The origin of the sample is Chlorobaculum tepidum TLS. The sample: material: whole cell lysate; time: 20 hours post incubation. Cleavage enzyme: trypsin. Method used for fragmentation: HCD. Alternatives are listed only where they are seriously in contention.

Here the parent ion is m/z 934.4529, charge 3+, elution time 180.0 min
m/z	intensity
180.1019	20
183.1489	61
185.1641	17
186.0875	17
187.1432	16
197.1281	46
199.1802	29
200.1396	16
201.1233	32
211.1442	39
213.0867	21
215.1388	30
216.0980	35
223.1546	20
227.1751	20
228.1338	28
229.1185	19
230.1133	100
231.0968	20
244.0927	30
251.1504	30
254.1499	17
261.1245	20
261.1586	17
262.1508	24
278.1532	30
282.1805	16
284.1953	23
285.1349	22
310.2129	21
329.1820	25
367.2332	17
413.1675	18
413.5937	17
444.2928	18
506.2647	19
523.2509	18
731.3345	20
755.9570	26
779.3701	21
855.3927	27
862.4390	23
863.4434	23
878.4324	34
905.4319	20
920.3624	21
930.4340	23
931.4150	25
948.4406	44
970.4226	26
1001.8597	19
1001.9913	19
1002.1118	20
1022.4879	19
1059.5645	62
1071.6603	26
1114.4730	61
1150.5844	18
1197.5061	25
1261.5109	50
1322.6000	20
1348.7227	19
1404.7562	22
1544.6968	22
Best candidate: TQVSFDAQAPLVGILM(+15.99)GSDSDFDIMK [90%]
Formula: C122H193N29O42S2 | Calculated monoisotopic mass: 2800.3299 Da | Precursor mass error: +2.5 ppm | Explained intensity: 36% | Cleavages seen: 10 of 25 | Source protein: N5-carboxyaminoimidazole ribonucleotide mutase (purE, Q8KFF6)
Peak identities: b2-17 at 213.0867 | b2 at 230.1133 | y2-17 at 261.1245 | y2 at 278.1532 | internal APL at 282.1805 | internal GIL at 284.1953 | internal PLV at 310.2129 | b3 at 329.1820 | internal PLVG at 367.2332 | y4 at 506.2647 | b7-18 at 731.3345 | y7 at 855.3927 | b9-18 at 930.4340 | b9-17 at 931.4150 | b9 at 948.4406 | y8 at 970.4226 | y10 at 1114.4730 | y11-64 at 1197.5061 | y11 at 1261.5109 | y14 at 1544.6968